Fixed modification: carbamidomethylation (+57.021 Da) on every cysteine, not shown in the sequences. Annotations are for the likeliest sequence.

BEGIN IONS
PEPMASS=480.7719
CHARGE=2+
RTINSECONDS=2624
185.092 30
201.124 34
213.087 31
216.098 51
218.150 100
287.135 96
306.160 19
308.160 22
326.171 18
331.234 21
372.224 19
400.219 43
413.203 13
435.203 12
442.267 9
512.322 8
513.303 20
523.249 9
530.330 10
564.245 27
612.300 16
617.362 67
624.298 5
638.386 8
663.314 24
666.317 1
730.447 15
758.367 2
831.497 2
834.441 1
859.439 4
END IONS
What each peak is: 218.150 is y2+, 287.135 is internal-SQA, 617.362 is y6+, 216.098 is internal-SQ, 400.219 is internal-ISQA, 201.124 is y2-NH3+, 213.087 is b2-H2O+, 331.234 is y3+, 513.303 is y5-NH3+, 326.171 is b3-H2O+, 612.300 is b6-H2O+, 730.447 is y7+, 413.203 is b4-H2O+, 530.330 is y5+, 831.497 is y8+
Best match: ETISQAIKA (prob. 0.99)
Monoisotopic mass: 959.5288 Da
Mass error: +0.5 ppm
Intensity explained: 73%
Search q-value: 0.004
Peptide ends: one end was not made by the enzyme

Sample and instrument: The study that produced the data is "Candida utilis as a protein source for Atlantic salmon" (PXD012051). The sample was sourced from Salmo salar. Conditions of this sample: material: blood plasma. The digestion used trypsin. MS/MS acquired on Q Exactive.